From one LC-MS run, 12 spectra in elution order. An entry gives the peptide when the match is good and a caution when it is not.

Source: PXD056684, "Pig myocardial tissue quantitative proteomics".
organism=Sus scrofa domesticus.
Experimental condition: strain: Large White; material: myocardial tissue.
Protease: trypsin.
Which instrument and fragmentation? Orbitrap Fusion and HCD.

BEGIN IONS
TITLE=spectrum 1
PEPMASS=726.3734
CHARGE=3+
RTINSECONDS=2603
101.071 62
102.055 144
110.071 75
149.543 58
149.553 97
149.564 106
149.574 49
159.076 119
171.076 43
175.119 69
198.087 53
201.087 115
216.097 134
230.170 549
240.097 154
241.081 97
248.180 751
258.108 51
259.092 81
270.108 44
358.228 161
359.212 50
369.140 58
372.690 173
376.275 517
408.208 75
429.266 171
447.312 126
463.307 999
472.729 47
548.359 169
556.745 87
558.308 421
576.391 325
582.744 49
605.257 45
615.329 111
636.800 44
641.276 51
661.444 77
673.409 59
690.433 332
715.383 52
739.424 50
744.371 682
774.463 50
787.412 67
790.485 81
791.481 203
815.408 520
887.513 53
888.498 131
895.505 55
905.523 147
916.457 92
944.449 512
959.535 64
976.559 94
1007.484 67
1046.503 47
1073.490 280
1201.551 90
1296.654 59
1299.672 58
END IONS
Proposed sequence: (tmt)-QAEE(cam)AEEQANTNLSK(tmt)
How sure: 0.65
Other contenders: (tmt)-QAE(cam)EAEEQANTNLSK(tmt), 0.10
Positional isomers that this scan does not fully resolve.
Annotation (first sequence):
  101.071 Imm-Q
  102.055 Imm-E
  198.087 int NT-18
  201.087 int AE
  216.097 int NT
  230.170 whole tag
  240.097 int E(cam)A-18
  241.081 int EE-18
  258.108 int E(cam)A
  259.092 int EE
  358.228 b1
  376.275 y1
  429.266 b2
  463.307 y2
  558.308 b3
  576.391 y3
  673.409 y4-17
  690.433 y4
  744.371 b4
  787.412 a5
  791.481 y5
  815.408 b5
  887.513 y6-18
  888.498 y6-17
  905.523 y6
  916.457 a6
  944.449 b6
  959.535 y7-17
  976.559 y7
  1073.490 b7
  1201.551 b8

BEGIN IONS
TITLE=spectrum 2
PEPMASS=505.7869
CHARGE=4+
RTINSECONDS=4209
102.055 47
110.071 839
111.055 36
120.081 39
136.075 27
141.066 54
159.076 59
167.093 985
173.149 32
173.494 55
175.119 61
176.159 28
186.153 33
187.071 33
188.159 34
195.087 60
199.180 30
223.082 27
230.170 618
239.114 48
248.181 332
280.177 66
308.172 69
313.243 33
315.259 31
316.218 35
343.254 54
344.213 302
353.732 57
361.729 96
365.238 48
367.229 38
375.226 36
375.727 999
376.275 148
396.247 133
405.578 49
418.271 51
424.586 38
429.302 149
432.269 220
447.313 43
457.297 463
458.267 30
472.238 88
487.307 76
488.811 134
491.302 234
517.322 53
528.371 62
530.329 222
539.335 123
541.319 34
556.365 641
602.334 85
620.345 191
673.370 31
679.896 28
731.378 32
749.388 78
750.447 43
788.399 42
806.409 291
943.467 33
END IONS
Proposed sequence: (tmt)-NLVH(cam)IITHGEEK(tmt)D
How sure: 0.90
Other contenders: none found
Modified residues: a TMT 6/10/11-plex tag on the N-terminus, carbamidomethylation on H4 and a TMT 6/10/11-plex tag on K12; Molecular formula: C83[13C]8H148N22[15N]2O27; Bond coverage: 11 of 12; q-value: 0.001
Annotation:
  102.055 Imm-E
  110.071 Imm-H
  159.076 int GE-28
  167.093 int HG-28
  187.071 int GE
  195.087 int HG
  230.170 whole tag
  239.114 int TH
  280.177 int H(cam)I-28
  308.172 int H(cam)I
  316.218 a1
  344.213 b1
  375.727 b4^2+
  405.578 b8^3+
  424.586 b9^3+
  429.302 a2
  432.269 b5^2+
  457.297 b2
  472.238 y6^2+
  487.307 int EK(tmt)
  488.811 b6^2+
  491.302 y2
  528.371 a3
  530.329 b7-18^2+
  539.335 b7^2+
  556.365 b3
  602.334 y3-18
  620.345 y3
  673.370 int GEEK(tmt)
  731.378 y4-18
  749.388 y4
  750.447 b4
  788.399 y5-18
  806.409 y5
  943.467 y6

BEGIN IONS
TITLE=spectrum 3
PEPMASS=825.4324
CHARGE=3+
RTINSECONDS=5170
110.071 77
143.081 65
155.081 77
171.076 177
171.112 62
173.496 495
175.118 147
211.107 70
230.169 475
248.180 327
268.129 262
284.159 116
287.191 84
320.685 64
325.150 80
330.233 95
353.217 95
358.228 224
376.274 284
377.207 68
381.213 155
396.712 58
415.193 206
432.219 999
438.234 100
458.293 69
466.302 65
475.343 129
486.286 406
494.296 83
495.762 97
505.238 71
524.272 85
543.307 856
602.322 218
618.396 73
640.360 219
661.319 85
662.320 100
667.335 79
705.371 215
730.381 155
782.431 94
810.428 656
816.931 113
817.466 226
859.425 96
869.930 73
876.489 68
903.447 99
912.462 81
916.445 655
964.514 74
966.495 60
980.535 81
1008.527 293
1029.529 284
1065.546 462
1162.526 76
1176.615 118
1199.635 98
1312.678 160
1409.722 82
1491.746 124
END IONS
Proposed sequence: (tmt)-GAQGPP(ox)GPTGPP(ox)GLIGEQGIP(ox)GSR
How sure: 0.75
Other contenders: none found
Annotation:
  143.081 int P(ox)G-28
  155.081 int GP
  171.076 int P(ox)G
  171.112 int GL
  175.118 y1
  211.107 int PP(ox)
  230.169 whole tag
  268.129 int GPP(ox)
  284.159 int P(ox)GL
  287.191 b1
  325.150 int GPP(ox)G
  330.233 a2
  358.228 b2
  381.213 int PP(ox)GL
  415.193 y4-17
  432.219 y4
  458.293 a3
  486.286 b3
  494.296 int PP(ox)GLI
  543.307 b4
  602.322 y6
  640.360 b5
  705.371 y14^2+
  730.381 y7
  782.431 a7
  810.428 b7
  859.425 y8
  916.445 y9
  966.495 y20^2+
  980.535 a9
  1008.527 b9
  1029.529 y10
  1065.546 b10
  1199.635 y12
  1312.678 y13
  1409.722 y14

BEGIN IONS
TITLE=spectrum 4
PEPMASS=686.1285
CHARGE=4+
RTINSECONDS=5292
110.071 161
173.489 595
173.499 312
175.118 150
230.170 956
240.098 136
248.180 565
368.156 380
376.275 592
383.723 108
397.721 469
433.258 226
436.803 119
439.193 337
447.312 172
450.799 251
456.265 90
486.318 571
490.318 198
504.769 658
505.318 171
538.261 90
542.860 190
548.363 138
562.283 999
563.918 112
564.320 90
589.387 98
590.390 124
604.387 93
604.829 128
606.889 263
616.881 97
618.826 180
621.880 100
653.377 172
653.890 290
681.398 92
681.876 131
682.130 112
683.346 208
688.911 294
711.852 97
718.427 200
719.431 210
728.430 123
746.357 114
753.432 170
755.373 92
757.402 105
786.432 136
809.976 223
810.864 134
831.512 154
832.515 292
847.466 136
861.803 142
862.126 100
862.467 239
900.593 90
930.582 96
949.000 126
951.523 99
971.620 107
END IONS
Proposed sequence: (tmt)-LEQH(cam)VDDLEGSLEQEK(tmt)K(tmt)
How sure: 0.70
Other contenders: none found
Annotation:
  110.071 Imm-H
  230.170 whole tag
  376.275 y1
  397.721 b4^2+
  504.769 b6^2+
  562.283 b7^2+
  616.881 y6^2+
  618.826 b8^2+
  681.876 p-17^4+
  682.130 p-17^4+ 13C
  683.346 b9^2+
  688.911 y8^2+
  711.852 b10^2+
  753.432 y9^2+
  755.373 b11^2+
  757.402 y15^3+
  809.976 y10^2+

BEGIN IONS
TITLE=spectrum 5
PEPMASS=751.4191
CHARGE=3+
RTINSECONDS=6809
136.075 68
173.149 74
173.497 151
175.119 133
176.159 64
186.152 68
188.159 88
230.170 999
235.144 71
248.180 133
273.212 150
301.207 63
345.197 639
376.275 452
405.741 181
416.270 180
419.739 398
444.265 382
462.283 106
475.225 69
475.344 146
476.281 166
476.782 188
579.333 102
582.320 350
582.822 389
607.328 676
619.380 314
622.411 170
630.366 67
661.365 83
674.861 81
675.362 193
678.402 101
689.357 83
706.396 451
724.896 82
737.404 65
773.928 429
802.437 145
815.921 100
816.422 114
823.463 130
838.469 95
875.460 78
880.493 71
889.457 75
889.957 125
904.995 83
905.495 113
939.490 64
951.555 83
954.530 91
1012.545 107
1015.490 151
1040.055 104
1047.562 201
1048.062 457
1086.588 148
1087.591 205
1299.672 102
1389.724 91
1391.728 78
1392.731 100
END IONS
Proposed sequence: (tmt)-DVYVPDD(-h2o)K(tmt)EEFVK(tmt)
How sure: 0.45
Other contenders: (tmt)-DVYVPD(-h2o)DK(tmt)EEFVK(tmt), 0.45
Positional isomers that this scan does not fully resolve.
Annotation (first sequence):
  136.075 Imm-Y
  230.170 whole tag
  345.197 b1
  376.275 y1
  416.270 a2
  444.265 b2
  475.344 y2
  579.333 a3
  607.328 b3
  619.380 y6^2+
  622.411 y3
  678.402 a4
  706.396 b4
  773.928 y9^2+
  815.921 b10^2+
  816.422 b10^2+ 13C
  823.463 y10^2+
  880.493 y5
  889.457 b11^2+
  889.957 b11^2+ 13C
  904.995 y11^2+
  905.495 y11^2+ 13C
  954.530 y12^2+
  1015.490 b7

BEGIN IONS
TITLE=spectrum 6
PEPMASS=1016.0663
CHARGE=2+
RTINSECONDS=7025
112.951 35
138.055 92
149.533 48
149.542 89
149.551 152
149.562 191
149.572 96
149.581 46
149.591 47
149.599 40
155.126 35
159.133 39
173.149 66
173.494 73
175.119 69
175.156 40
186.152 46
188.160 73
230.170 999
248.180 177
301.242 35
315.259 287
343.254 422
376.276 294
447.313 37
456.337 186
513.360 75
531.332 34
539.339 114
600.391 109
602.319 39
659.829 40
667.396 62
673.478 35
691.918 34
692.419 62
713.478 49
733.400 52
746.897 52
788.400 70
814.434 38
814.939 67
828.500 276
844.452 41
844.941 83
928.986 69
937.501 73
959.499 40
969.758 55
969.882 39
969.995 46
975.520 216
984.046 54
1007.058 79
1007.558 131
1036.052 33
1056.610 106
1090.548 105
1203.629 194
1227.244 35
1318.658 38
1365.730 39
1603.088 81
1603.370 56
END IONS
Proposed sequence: (tmt)-LLGSLDIDH(cam)NQYK(tmt)
How sure: 0.75
Other contenders: none found
Annotation:
  230.170 whole tag
  315.259 a1
  343.254 b1
  376.276 y1
  456.337 b2
  513.360 b3
  539.339 y2
  600.391 b4
  602.319 y7^2+
  659.829 y8^2+
  667.396 y3
  713.478 b5
  746.897 b11^2+
  788.400 y11^2+
  828.500 b6
  844.941 y12^2+
  975.520 y5
  1007.058 p-18^2+
  1007.558 p-17^2+
  1056.610 b8
  1090.548 y6
  1203.629 y7
  1318.658 y8

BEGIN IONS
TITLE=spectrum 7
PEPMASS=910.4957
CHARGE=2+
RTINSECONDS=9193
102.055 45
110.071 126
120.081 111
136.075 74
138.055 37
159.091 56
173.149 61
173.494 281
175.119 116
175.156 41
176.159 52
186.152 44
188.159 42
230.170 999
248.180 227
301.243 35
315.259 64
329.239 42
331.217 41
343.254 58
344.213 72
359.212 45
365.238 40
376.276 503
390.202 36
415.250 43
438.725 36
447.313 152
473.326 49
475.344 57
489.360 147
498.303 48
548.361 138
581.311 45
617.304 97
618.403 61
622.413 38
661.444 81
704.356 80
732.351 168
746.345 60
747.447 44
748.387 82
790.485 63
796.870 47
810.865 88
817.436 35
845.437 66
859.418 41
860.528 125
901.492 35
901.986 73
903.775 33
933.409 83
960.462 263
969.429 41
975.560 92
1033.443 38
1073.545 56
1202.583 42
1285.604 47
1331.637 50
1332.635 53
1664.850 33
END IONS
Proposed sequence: (tmt)-NAD(-h2o)GYIDLEELK(tmt)
How sure: 0.85
Other contenders: none found
Modified residues: a TMT 6/10/11-plex tag on the N-terminus, dehydration on D3 and a TMT 6/10/11-plex tag on K12; Molecular formula: C76[13C]8H132N16[15N]2O26; Bond coverage: 9 of 11; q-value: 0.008; Protein: Troponin C, slow skeletal and cardiac muscles (TNNC1, P63317)
Annotation:
  102.055 Imm-E
  136.075 Imm-Y
  230.170 whole tag
  344.213 b1
  376.276 y1
  415.250 b2
  489.360 y2
  618.403 y3
  704.356 a5
  732.351 b5
  747.447 y4
  817.436 a6
  845.437 b6
  860.528 y5
  901.492 p-18^2+
  901.986 p-17^2+
  960.462 b7
  975.560 y6
  1073.545 b8
  1202.583 b9
  1331.637 b10
  1332.635 b10 13C

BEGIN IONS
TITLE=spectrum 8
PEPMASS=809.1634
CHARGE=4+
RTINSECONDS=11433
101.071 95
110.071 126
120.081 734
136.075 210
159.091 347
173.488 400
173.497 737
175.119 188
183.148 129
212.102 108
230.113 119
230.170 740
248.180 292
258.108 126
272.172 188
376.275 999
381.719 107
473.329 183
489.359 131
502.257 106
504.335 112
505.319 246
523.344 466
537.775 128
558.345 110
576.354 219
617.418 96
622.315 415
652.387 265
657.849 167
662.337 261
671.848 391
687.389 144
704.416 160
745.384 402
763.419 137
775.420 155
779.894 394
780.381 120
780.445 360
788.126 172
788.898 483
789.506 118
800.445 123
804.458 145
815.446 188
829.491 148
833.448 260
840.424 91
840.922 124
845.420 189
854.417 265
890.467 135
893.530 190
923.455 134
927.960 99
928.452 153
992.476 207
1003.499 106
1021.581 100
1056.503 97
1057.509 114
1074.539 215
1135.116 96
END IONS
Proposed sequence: (tmt)-K(succ)RADGANSNVFSMFEQTQIQEFK(tmt)
How sure: 0.85
Other contenders: none found
Modified residues: a TMT 6/10/11-plex tag on the N-terminus, succinylation on K1 and a TMT 6/10/11-plex tag on K23; Molecular formula: C136[13C]8H223N35[15N]2O45S; Bond coverage: 15 of 22; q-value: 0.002; Protein: MYL2 (MYL2, Q8MHY0)
Annotation:
  101.071 Imm-Q
  120.081 Imm-F
  212.102 int QT-18
  230.113 int QT
  230.170 whole tag
  258.108 int EQ
  376.275 y1
  381.719 y4-18^2+
  523.344 y2
  622.315 b9^2+
  652.387 y3
  671.848 b10^2+
  745.384 b11^2+
  763.419 y4-17
  779.894 b12-18^2+
  780.381 b12-17^2+
  780.445 y4
  788.898 b12^2+
  800.445 b4
  845.420 b13-18^2+
  854.417 b13^2+
  893.530 y5
  927.960 b14^2+
  992.476 b15^2+
  1021.581 y6
  1056.503 b16^2+

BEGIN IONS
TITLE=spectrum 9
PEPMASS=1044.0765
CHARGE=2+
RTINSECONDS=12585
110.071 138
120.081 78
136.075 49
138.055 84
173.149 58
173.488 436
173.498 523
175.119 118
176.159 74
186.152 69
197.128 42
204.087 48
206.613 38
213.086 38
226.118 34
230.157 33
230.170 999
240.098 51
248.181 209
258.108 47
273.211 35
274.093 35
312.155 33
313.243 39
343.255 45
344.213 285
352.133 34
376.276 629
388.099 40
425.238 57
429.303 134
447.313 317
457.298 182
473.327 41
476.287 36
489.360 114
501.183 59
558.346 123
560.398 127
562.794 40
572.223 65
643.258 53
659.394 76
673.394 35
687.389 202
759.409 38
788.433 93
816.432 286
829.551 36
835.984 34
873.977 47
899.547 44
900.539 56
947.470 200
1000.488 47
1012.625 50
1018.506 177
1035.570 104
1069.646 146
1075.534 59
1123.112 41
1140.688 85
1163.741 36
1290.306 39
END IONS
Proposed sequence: (tmt)-NLTEEMAGLD(-h2o)EIIAK(tmt)
How sure: 0.50
Other contenders: (tmt)-NLTEEMAGLDE(-h2o)IIAK(tmt), 0.40
Positional isomers that this scan does not fully resolve.
Annotation (first sequence):
  230.170 whole tag
  344.213 b1
  376.276 y1
  429.303 a2
  447.313 y2
  457.298 b2
  558.346 b3
  560.398 y3
  659.394 a4
  687.389 b4
  788.433 a5
  816.432 b5
  899.547 y6
  947.470 b6
  1012.625 y7
  1018.506 b7
  1035.570 p-17^2+
  1069.646 y8
  1075.534 b8
  1140.688 y9

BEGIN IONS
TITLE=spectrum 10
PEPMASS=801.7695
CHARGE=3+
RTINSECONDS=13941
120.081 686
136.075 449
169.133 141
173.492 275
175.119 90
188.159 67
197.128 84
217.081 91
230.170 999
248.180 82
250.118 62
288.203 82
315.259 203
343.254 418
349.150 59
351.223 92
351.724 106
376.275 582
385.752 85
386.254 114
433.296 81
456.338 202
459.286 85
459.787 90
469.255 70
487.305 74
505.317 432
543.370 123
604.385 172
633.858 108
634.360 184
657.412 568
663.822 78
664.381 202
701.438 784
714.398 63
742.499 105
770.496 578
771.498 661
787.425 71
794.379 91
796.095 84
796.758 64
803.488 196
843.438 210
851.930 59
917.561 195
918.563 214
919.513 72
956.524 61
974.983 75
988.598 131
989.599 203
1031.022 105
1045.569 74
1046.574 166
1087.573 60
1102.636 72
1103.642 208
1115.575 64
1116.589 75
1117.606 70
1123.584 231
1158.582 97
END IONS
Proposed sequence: no peptide assigned

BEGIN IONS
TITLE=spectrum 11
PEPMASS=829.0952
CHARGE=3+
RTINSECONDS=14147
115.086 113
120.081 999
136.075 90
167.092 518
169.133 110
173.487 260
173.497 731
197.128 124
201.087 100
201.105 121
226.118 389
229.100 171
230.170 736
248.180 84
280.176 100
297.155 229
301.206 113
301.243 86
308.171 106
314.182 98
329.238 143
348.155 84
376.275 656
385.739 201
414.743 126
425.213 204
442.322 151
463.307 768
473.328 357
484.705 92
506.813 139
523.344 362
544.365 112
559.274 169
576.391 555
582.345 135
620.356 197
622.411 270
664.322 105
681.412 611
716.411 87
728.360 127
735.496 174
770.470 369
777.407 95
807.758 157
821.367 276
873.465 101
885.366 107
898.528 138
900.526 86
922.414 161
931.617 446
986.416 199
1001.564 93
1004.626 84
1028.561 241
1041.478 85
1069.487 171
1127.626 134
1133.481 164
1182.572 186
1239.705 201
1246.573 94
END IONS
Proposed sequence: (tmt)-M(ox)MDFDTFLPMLQH(cam)ISK(tmt)
How sure: 0.45
Other contenders: (tmt)-MM(ox)DFDTFLPMLQH(cam)ISK(tmt), 0.30
Positional isomers that this scan does not fully resolve.
Annotation (first sequence):
  120.081 Imm-F
  230.170 whole tag
  376.275 y1
  385.739 y4^2+
  463.307 y2
  559.274 b3-64
  576.391 y3
  620.356 y8^2+
  664.322 int PMLQH(cam)
  770.470 y4
  777.407 int PMLQH(cam)I
  807.758 p-64^3+
  821.367 b5-64
  885.366 b5
  898.528 y5
  922.414 b6-64
  986.416 b6
  1069.487 b7-64
  1133.481 b7
  1182.572 b8-64
  1239.705 y8
  1246.573 b8

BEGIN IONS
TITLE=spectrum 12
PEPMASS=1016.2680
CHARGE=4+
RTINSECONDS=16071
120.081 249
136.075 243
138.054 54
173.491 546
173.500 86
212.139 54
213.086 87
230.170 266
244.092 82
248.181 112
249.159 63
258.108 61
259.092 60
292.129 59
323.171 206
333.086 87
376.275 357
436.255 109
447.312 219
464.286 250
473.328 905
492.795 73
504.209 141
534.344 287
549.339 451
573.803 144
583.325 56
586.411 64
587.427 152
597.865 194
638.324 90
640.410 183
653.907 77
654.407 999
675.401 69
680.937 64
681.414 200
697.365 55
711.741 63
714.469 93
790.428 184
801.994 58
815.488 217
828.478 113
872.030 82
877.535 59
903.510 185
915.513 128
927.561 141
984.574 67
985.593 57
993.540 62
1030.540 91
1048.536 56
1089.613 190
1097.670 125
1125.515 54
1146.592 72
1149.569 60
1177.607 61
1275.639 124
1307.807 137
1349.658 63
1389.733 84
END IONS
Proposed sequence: (tmt)-K(tmt)PQN(deam)GIPLPPQIFNEEQYC(cam)GDFDSFFSAK(tmt)
How sure: 0.95
Other contenders: none found
Modified residues: a TMT 6/10/11-plex tag on the N-terminus, a TMT 6/10/11-plex tag on K1, deamidation on N4, carbamidomethylation on C19 and a TMT 6/10/11-plex tag on K29; Molecular formula: C178[13C]12H280N39[15N]3O54S; Bond coverage: 17 of 28
Annotation:
  120.081 Imm-F
  136.075 Imm-Y
  230.170 whole tag
  244.092 int QN(deam)
  258.108 int EQ
  259.092 int EE
  292.129 int QY
  323.171 int PPQ
  333.086 int C(cam)GD
  376.275 y1
  436.255 int LPPQ
  447.312 y2
  464.286 b4^2+
  492.795 b5^2+
  534.344 y3
  549.339 b6^2+
  583.325 int PPQIF
  587.427 b1
  597.865 b7^2+
  654.407 b8^2+
  681.414 y4
  697.365 int PPQIFN
  815.488 b11^2+
  828.478 y5
  872.030 b12^2+
  915.513 y6
  927.561 b4
  1030.540 y7
  1097.670 b6
  1177.607 y8
  1307.807 b8
  1349.658 y10